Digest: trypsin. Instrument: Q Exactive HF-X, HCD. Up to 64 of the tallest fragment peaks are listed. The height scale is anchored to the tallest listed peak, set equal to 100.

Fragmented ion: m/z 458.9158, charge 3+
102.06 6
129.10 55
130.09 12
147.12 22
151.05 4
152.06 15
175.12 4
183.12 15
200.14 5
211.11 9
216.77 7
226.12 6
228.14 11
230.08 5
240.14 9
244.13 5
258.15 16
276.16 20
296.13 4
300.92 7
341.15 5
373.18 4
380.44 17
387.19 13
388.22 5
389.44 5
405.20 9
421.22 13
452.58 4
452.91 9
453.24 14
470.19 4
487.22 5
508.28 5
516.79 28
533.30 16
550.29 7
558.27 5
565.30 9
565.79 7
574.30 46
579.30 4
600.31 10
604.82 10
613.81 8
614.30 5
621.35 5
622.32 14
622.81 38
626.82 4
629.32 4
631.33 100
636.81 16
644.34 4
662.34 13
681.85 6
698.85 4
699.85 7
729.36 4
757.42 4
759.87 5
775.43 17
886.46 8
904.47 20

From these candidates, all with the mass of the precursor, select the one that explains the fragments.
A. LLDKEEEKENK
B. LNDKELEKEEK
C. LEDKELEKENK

It is B, LNDKELEKEEK. Totals of matched b and y ions: 2 for A, 14 for B and 2 for C.

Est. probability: 99%
Peak identities: {"immonium E": 102.06, "y1-H2O": 129.10, "y1-NH3": 130.09, "y1": 147.12, "a2": 200.14, "b2-NH3": 211.11, "b2": 228.14, "internal-ND": 230.08, "internal-DK": 244.13, "y2-H2O": 258.15, "y2": 276.16, "internal-DKE": 373.18, "y3-H2O": 387.19, "y6²⁺": 388.22, "y3": 405.20, "y10³⁺": 421.22, "parent-H2O³⁺": 452.91, "parent-NH3³⁺": 453.24, "internal-NDKE": 487.22, "y8-NH3²⁺": 508.28, "y8²⁺": 516.79, "y4": 533.30, "b9²⁺": 550.29, "y9-H2O²⁺": 565.30, "y9-NH3²⁺": 565.79, "y9²⁺": 574.30, "b5": 600.31, "y10-H2O²⁺": 622.32, "y10-NH3²⁺": 622.81, "y10²⁺": 631.33, "y5-H2O": 644.34, "y5": 662.34, "y6-H2O": 757.42, "y6": 775.43, "y7-H2O": 886.46, "y7": 904.47}